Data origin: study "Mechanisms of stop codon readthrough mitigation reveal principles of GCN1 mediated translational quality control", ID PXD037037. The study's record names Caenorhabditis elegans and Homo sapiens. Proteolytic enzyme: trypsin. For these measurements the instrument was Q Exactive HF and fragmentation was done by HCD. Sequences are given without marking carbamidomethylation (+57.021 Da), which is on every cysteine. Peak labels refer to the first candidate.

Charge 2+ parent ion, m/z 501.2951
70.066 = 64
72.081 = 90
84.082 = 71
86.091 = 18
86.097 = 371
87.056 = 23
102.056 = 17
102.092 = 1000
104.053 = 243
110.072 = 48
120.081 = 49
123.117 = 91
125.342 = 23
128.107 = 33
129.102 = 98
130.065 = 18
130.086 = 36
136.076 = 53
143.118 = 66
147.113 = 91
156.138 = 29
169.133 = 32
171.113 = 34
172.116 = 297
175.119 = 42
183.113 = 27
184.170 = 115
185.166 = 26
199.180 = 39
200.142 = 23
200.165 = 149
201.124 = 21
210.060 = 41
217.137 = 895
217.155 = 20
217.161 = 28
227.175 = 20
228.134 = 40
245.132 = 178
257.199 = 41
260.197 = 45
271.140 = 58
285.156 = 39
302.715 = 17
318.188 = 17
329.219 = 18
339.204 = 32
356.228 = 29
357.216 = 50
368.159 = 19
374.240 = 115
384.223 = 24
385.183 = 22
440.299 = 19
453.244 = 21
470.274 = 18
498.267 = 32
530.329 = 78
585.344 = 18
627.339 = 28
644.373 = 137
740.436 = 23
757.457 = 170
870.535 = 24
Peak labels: 147.113 is y1; 260.197 is y2; 374.240 is y3; 530.329 is y5; 644.373 is y6; 757.457 is y7; 870.535 is y8; 245.132 is b2; 129.102 is y1-H2O; 130.086 is y1-NH3; 356.228 is y3-H2O; 357.216 is y3-NH3; 740.436 is y7-NH3; 217.137 is a2; 199.180 is int(IL-CO); 227.175 is int(IL); 228.134 is int(LN); 271.140 is int(NGV); 285.156 is int(LNG); 384.223 is int(LNGV); 385.183 is int(NGVN); 72.081 is imm V; 84.082 is imm K-NH3; 86.097 is imm L/I; 87.056 is imm N; 104.053 is imm M
Proposed peptide: MILNGVNLK
Probability: 0.99
Alternatives: nothing close
Modifications: none
Precursor mass error: +1.7 ppm
Intensity explained: 53%
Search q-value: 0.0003
Neutral mass: 1000.576 Da
Order taken from the database: G5-V6